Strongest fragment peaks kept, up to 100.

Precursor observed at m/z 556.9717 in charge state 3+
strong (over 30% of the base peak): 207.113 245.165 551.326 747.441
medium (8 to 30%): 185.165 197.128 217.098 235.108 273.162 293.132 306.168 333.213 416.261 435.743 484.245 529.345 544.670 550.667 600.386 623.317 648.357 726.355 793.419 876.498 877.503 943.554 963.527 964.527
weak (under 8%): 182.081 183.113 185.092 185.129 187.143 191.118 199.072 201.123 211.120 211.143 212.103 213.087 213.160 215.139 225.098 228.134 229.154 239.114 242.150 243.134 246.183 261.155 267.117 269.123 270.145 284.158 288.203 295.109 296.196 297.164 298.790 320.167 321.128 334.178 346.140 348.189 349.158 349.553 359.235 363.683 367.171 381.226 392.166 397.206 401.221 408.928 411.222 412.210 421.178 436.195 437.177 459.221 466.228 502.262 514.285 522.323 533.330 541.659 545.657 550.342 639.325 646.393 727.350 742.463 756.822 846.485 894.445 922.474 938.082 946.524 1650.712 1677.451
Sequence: (+26.02)-VFQTHSPVVDSISVK [highly likely]
Modifications: an acetaldehyde adduct on the N-terminus
Mass error: +3.0 ppm
Backbone bonds with an ion: 11 of 14
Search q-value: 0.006
Precursor neutral mass: 1667.893 Da
Marked peaks: {"246.183": "y2 +VK", "333.213": "y3 +S", "533.330": "y5 +SI", "648.357": "y6 +D", "846.485": "y8 +VV", "943.554": "y9 +P", "273.162": "b2 +(+26.02)-VF", "401.221": "b3 +Q", "502.262": "b4 +T", "639.325": "b5 +H", "320.167": "b5++", "726.355": "b6 +S", "363.683": "b6++", "412.210": "b7++ +P", "922.474": "b8 +V", "229.154": "y2-NH3", "215.139": "y4-NH3++", "245.165": "a2"}

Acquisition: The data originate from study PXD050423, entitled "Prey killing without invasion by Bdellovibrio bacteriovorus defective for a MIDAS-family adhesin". Conditions of this sample: organism: Escherichia coli prey with Bdellovibrio bacteriovorus predator; strain: B. bacteriovorus HD100 Δbd0875 on E. coli S17-1; material: empty bdelloplasts enriched by Percoll gradient; genotype: predator deletion of bd0875 (MIDAS adhesin). Enzymatic digestion was performed using trypsin. The peptide ions were fragmented by HCD; the mass spectrometer was Q Exactive.